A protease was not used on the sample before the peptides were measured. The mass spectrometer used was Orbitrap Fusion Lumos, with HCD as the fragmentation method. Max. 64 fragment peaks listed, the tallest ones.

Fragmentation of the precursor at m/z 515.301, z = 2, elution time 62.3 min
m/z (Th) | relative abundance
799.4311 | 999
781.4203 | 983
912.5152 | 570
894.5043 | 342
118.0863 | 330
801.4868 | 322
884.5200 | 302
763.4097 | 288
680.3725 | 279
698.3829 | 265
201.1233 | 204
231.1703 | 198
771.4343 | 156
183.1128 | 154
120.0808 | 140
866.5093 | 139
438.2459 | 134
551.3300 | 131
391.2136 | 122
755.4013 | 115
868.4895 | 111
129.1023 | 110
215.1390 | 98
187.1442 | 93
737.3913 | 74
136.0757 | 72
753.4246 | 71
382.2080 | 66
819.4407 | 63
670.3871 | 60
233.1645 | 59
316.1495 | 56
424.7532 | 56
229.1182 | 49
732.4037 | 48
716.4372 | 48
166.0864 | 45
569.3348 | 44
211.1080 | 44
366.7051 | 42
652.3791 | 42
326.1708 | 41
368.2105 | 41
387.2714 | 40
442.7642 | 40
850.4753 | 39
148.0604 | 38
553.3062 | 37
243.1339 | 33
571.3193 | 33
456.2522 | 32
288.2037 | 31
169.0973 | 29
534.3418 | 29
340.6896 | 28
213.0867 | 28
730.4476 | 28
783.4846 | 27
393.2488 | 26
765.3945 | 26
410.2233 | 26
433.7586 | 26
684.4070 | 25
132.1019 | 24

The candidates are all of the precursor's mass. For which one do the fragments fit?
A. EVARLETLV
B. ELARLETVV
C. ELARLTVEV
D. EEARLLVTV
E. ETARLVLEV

(A)
For the b and y ions, the match counts are 10 for A, 4 for B, 6 for C, 2 for D and 5 for E.

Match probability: 99%
Fragment ions:
118.0863 y(1)+
187.1442 TL-CO internal
201.1233 a(2)+
211.1080 b(2)-H2O+
215.1390 TL internal
229.1182 b(2)+
231.1703 y(2)+
243.1339 LE internal
340.6896 b(6)-H2O++
391.2136 b(7)-H2O++
438.2459 b(4)-H2O+
456.2522 b(4)+
551.3300 b(5)-H2O+
569.3348 b(5)+
670.3871 a(6)+
680.3725 b(6)-H2O+
698.3829 b(6)+
730.4476 y(6)+
771.4343 a(7)+
781.4203 b(7)-H2O+
799.4311 b(7)+
801.4868 y(7)+
884.5200 a(8)+
894.5043 b(8)-H2O+
912.5152 b(8)+